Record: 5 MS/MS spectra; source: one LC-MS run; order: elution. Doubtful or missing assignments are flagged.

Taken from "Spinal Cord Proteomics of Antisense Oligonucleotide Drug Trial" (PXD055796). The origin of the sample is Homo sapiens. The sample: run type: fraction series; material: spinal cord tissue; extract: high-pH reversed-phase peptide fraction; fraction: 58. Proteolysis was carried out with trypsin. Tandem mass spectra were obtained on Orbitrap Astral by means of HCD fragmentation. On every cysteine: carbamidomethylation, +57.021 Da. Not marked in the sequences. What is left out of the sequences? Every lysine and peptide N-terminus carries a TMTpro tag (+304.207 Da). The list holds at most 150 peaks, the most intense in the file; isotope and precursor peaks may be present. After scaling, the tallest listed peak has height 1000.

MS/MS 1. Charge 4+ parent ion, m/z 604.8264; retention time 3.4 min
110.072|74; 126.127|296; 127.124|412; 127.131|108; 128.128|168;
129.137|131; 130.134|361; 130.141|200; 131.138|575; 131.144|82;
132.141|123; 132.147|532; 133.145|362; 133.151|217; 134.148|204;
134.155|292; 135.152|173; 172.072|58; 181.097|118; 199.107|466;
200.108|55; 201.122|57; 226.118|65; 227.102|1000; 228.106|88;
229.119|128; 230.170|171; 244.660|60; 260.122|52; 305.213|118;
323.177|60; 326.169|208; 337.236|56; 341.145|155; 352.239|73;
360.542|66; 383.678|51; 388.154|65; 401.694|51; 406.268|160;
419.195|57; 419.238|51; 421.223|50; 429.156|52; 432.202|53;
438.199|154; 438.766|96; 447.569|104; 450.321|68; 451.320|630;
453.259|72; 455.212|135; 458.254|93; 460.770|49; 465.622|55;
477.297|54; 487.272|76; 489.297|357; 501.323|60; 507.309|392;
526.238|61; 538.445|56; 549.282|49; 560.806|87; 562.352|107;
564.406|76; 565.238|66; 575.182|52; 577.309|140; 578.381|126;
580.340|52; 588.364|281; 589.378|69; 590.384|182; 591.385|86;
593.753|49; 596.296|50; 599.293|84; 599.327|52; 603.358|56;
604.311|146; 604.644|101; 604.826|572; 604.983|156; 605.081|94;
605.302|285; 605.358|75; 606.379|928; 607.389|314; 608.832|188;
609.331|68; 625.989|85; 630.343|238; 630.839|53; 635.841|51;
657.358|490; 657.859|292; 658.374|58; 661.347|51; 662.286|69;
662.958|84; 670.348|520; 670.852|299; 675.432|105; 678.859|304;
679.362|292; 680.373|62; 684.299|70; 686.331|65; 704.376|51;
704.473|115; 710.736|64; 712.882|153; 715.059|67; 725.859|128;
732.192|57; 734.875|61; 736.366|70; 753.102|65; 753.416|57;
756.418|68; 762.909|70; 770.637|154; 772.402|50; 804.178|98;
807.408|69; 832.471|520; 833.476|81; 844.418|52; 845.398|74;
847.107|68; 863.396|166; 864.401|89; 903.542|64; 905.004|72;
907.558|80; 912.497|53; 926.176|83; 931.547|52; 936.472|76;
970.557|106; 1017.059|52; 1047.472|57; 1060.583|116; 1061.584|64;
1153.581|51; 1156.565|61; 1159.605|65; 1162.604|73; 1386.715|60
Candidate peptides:
* TTVPEVEPPQDSHSR[+0.9840]K: 0.70
* TTVPEVEPPQ[+0.9840]DSHSRK: 0.15
The doubt is over which residue is modified.
Fragment assignments for the leading candidate: 110.07 H immonium, 126.13 reporter, 127.12 reporter, 127.13 reporter, 128.13 reporter, 129.14 reporter, 130.13 reporter, 130.14 reporter, 131.14 reporter, 131.14 reporter, 132.14 reporter, 132.15 reporter, 133.15 reporter, 133.15 reporter, 134.15 reporter, 134.16 reporter, 135.15 reporter, 305.21 tag ion, 326.17 int. VPE, 341.15 int. PQD, 406.27 b1, 438.20 int. PPQD, 451.32 y1, 455.21 int. PEVE, 489.30 b2-H2O, 507.31 b2, 565.24 int. PQDSH, 578.38 a3, 588.36 b3-H2O, 604.83 precursor++++, 605.08 precursor++++ iso1, 630.34 y8++, 662.29 int. PPQDSH, 670.35 y9-NH3++, 670.85 y9-NH3++ iso1, 678.86 y9++, 679.36 y9++ iso1, 734.88 y10-NH3++, 832.47 b5, 833.48 b5 iso1, 903.54 a6, 931.55 b6, 1060.58 b7, 1061.58 b7 iso1, 1162.60 y7

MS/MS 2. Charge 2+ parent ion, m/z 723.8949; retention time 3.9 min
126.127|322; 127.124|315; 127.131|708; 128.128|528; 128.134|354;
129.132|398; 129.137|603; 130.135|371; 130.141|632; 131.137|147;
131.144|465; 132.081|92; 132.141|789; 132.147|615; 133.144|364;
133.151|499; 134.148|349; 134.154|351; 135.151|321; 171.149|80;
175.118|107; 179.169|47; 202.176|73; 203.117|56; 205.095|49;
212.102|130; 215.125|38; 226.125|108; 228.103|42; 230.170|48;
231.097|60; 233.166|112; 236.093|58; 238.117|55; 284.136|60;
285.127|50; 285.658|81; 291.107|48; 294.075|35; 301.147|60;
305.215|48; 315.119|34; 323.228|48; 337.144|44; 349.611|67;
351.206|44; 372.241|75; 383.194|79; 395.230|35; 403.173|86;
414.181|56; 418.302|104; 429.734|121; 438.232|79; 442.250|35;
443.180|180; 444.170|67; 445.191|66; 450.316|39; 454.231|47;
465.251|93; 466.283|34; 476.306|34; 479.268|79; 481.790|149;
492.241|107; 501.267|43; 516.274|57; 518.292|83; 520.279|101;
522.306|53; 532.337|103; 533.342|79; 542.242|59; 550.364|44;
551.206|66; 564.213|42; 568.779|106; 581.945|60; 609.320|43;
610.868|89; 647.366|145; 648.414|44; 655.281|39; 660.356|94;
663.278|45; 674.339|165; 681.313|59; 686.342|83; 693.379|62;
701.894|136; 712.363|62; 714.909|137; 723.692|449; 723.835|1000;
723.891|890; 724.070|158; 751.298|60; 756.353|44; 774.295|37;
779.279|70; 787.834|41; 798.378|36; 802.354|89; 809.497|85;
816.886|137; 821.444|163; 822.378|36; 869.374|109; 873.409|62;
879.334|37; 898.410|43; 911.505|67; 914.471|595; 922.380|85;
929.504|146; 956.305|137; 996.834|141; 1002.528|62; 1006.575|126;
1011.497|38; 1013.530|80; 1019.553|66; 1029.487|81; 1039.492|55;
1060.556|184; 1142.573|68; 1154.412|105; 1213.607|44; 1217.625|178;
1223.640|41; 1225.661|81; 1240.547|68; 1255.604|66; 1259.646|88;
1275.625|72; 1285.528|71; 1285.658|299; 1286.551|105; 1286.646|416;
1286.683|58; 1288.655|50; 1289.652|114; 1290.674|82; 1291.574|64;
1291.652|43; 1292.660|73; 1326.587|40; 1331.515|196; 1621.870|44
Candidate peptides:
* LDNPNALTER: 0.55
Fragment assignments: 126.13 reporter, 127.12 reporter, 127.13 reporter, 128.13 reporter, 128.13 reporter, 129.13 reporter, 129.14 reporter, 130.14 reporter, 130.14 reporter, 131.14 reporter, 131.14 reporter, 132.14 reporter, 132.15 reporter, 133.14 reporter, 133.15 reporter, 134.15 reporter, 134.15 reporter, 135.15 reporter, 175.12 y1, 305.22 tag ion, 418.30 b1, 501.27 y4-NH3, 518.29 y4, 647.37 b3, 686.34 y6-NH3, 723.89 precursor++, 911.51 b6-H2O, 914.47 y8, 929.50 b6, 1011.50 y9-H2O, 1029.49 y9

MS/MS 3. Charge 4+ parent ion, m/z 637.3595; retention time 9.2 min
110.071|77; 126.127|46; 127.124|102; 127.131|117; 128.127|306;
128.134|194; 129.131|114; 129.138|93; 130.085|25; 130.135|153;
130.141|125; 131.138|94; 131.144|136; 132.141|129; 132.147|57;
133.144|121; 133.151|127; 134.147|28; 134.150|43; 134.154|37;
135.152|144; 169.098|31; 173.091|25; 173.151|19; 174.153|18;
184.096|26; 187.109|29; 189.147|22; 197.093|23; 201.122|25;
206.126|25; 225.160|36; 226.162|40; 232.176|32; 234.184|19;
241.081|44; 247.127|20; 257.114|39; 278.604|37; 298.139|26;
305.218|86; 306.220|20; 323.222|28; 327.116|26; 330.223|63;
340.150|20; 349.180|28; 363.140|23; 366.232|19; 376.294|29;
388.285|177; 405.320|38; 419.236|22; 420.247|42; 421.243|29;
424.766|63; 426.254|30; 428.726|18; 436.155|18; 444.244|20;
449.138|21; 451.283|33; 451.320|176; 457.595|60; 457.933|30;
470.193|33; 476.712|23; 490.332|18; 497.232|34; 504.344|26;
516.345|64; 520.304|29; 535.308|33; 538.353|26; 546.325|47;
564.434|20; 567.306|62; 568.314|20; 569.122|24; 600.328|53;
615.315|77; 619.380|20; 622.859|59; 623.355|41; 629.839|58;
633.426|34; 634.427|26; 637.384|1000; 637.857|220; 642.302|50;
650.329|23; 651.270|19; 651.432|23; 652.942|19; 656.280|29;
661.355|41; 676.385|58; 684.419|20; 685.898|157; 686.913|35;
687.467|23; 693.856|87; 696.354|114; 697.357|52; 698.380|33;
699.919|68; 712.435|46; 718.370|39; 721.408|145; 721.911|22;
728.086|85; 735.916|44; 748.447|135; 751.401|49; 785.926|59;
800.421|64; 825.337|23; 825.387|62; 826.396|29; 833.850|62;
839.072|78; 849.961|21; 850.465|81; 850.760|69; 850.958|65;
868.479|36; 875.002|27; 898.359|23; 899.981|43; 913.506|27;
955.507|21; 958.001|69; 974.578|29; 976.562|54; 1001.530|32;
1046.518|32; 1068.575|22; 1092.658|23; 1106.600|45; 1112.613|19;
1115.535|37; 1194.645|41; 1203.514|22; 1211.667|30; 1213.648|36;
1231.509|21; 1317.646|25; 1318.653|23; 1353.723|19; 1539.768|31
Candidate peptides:
* DFEELKAEEVDVT[-18.0106]K: 0.60
* DFEELKAEEVD[-18.0106]VTK: 0.30
The doubt is over which residue is modified.
Fragment assignments for the leading candidate: 126.13 reporter, 127.12 reporter, 127.13 reporter, 128.13 reporter, 128.13 reporter, 129.13 reporter, 129.14 reporter, 130.14 reporter, 130.14 reporter, 131.14 reporter, 131.14 reporter, 132.14 reporter, 132.15 reporter, 133.14 reporter, 133.15 reporter, 134.15 reporter, 134.15 reporter, 134.15 reporter, 135.15 reporter, 226.16 y1++, 298.14 int. DVT[-18.0106], 420.25 b1, 451.32 y1, 516.35 y2-H2O, 567.31 b2, 568.31 b2 iso1, 633.43 y3, 634.43 y3 iso1, 685.90 b6++, 696.35 b3, 697.36 b3 iso1, 721.41 b7++, 721.91 b7++ iso1, 748.45 y4, 785.93 b8++, 825.39 b4, 826.40 b4 iso1, 850.47 b9++, 850.96 b9++ iso1, 899.98 b10++, 976.56 y6, 1353.72 b6-NH3

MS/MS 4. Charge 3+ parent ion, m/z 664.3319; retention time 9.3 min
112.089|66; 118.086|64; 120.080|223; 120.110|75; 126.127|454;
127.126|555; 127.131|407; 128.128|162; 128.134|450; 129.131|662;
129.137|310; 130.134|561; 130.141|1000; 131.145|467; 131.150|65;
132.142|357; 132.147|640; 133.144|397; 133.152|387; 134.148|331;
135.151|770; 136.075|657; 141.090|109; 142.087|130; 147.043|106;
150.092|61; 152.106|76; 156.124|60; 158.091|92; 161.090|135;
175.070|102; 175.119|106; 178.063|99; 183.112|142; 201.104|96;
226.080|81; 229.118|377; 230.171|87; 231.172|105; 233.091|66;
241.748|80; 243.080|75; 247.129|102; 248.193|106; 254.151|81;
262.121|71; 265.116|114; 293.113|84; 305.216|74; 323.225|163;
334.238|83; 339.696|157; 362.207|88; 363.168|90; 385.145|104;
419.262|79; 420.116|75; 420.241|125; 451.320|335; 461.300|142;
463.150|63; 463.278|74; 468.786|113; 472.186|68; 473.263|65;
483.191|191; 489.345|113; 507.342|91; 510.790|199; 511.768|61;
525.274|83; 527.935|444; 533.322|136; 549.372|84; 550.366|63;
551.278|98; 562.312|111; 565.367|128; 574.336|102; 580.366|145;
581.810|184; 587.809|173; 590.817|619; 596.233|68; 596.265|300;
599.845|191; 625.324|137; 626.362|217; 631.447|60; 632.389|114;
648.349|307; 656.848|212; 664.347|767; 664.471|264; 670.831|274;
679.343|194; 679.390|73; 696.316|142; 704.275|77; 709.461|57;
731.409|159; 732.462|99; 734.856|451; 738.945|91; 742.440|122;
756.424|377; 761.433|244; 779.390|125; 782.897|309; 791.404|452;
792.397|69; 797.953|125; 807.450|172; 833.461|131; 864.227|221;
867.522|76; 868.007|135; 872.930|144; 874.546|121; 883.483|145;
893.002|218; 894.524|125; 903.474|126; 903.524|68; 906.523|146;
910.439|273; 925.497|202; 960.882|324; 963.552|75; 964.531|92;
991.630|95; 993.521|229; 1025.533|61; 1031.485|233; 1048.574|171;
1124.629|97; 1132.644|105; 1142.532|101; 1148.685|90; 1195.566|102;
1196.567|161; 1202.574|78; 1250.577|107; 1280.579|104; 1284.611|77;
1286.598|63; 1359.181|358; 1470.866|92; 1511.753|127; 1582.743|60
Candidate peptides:
* DRFQLTDCQIYEV: 0.99
Calculated monoisotopic mass: 1989.9791 Da
Mass error: -2.6 ppm
Fragment assignments: 118.09 y1, 120.08 F immonium, 126.13 reporter, 127.13 reporter, 127.13 reporter, 128.13 reporter, 128.13 reporter, 129.13 reporter, 129.14 reporter, 130.13 reporter, 130.14 reporter, 131.15 reporter, 131.15 reporter, 132.14 reporter, 132.15 reporter, 133.14 reporter, 133.15 reporter, 134.15 reporter, 135.15 reporter, 136.08 Y immonium, 229.12 y2-H2O, 247.13 y2, 305.22 tag ion, 362.21 b3++, 420.24 b1, 581.81 b7-H2O++, 590.82 b7++, 670.83 b8++, 734.86 b9++, 782.90 b10-NH3++, 791.40 b10++, 833.46 b4-H2O, 872.93 b11++, 1048.57 b6-NH3, 1250.58 y10-H2O

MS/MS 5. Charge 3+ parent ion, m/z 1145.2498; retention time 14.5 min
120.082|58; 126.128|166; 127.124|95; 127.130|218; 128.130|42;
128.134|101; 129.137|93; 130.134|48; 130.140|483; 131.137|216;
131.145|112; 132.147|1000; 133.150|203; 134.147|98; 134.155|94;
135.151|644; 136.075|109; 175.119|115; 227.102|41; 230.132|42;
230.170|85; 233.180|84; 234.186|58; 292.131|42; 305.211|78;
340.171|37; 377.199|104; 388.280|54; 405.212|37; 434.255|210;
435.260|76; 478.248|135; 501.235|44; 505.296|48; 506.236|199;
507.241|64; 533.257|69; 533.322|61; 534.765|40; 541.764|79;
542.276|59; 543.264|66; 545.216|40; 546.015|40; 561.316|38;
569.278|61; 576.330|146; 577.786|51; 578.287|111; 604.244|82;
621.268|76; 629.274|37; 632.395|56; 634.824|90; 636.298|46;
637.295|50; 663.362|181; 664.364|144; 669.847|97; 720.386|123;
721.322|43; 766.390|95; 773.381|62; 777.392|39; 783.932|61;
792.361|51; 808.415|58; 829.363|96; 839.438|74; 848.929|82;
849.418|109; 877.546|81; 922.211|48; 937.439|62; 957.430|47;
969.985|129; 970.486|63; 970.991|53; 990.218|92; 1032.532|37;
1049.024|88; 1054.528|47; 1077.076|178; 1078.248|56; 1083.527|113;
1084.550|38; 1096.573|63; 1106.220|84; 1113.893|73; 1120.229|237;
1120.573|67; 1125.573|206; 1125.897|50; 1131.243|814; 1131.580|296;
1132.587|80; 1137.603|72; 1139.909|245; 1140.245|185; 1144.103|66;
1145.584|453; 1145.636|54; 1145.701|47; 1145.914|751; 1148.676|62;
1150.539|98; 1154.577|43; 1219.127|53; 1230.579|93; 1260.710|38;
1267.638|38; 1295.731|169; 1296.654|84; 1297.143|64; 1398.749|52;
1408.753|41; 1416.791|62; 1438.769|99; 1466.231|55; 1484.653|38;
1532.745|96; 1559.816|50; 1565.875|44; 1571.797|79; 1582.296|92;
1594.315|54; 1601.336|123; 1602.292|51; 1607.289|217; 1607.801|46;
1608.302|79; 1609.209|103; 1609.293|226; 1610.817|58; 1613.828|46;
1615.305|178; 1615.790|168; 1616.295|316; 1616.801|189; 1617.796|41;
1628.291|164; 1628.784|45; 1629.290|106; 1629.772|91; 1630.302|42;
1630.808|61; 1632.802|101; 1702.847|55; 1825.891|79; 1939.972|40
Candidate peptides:
* EAASYQEALAR[+0.9840]LEEEGQSLKDEMAR: 0.98
Calculated monoisotopic mass: 3432.7328 Da
Mass error: -1.5 ppm
Fragment assignments: 126.13 reporter, 127.12 reporter, 127.13 reporter, 128.13 reporter, 128.13 reporter, 129.14 reporter, 130.13 reporter, 130.14 reporter, 131.14 reporter, 131.15 reporter, 132.15 reporter, 133.15 reporter, 134.15 reporter, 134.16 reporter, 135.15 reporter, 136.08 Y immonium, 175.12 y1, 377.20 y3, 434.26 b1, 435.26 b1 iso1, 505.30 b2, 506.24 y4, 507.24 y4 iso1, 576.33 b3, 604.24 y5-NH3, 621.27 y5, 663.36 b4, 664.36 b4 iso1, 808.42 b5-H2O, 848.93 y12++, 969.99 y14++, 970.49 y14++ iso1, 970.99 y14++ iso2, 1083.53 b7, 1154.58 b8, 1267.64 b9, 1398.75 b20-NH3++, 1438.77 y10, 1825.89 y13